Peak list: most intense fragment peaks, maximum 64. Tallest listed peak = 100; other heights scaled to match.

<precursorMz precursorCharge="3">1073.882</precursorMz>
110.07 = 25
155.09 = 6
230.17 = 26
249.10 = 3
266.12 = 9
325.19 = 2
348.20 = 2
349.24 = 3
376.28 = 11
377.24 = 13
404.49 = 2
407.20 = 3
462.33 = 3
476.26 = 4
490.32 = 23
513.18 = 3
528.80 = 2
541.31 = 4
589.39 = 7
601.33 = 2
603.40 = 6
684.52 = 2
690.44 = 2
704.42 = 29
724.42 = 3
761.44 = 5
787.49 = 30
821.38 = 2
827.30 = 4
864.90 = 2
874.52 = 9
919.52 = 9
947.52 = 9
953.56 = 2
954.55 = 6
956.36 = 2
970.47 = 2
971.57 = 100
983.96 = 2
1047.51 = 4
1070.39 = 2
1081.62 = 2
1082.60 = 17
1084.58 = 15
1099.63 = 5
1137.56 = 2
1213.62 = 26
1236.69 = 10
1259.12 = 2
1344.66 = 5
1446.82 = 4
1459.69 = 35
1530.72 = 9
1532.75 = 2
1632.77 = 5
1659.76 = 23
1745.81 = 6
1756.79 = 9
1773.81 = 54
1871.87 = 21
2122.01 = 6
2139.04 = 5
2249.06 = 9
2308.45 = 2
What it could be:
1. (tmt)-FIVDGWHEMDAENPLHQPSPSLNK(tmt) - 99%
Elemental formula: C139[13C]8H221N35[15N]2O42S; Theoretical neutral mass: 3218.6225 Da; Share of listed intensity explained: 87%; Cleavages seen: 21 of 23; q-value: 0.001; Protein match: Hydroxyacyl-coenzyme A dehydrogenase, mitochondrial (HADH, Q16836); Protein positions: 272-295; Order not fixed by the main ion series: P14-L15, L22-N23
Fragment ions: 971.57 (y(7)) | 1773.81 (b(13)) | 1459.69 (b(10)) | 787.49 (y(5)) | 704.42 (b(4)) | 1213.62 (b(8)) | 230.17 (intact tag) | 110.07 (immonium H) | 1659.76 (b(12)) | 490.32 (b(2)) | 1082.60 (y(8)-NH3) | 1084.58 (b(7)) | 377.24 (b(1)) | 376.28 (y(1)) | 1236.69 (y(9)) | 947.52 (b(6)) | 1756.79 (b(13)-NH3) | 1530.72 (b(11)) | 266.12 (HQ internal) | 919.52 (a(6)) | 874.52 (y(6)) | 2249.06 (b(17)) | 589.39 (b(3)) | 603.40 (y(3)) | 954.55 (y(7)-NH3) | 1745.81 (a(13)) | 1344.66 (b(9)) | 761.44 (b(5)) | 1099.63 (y(8)) | 1446.82 (y(11)) | 476.26 (PLHQ internal) | 541.31 (y(8)-H2O^2+) | 349.24 (a(1)) | 462.33 (a(2)) | 513.18 (HEMD internal) | 1081.62 (y(8)-H2O) | 348.20 (PLH internal) | 325.19 (NPL internal) | 821.38 (b(12)-H2O^2+) | 953.56 (y(7)-H2O) | 983.96 (b(15)-NH3^2+) | 690.44 (y(4))

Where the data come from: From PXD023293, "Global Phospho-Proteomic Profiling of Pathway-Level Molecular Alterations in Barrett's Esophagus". The sample derives from Homo sapiens. The proteins were cleaved with trypsin. MS/MS acquired on Q Exactive HF-X. The peak lists were processed by MaxQuant, which moves fragments of known charge to their 1+ m/z.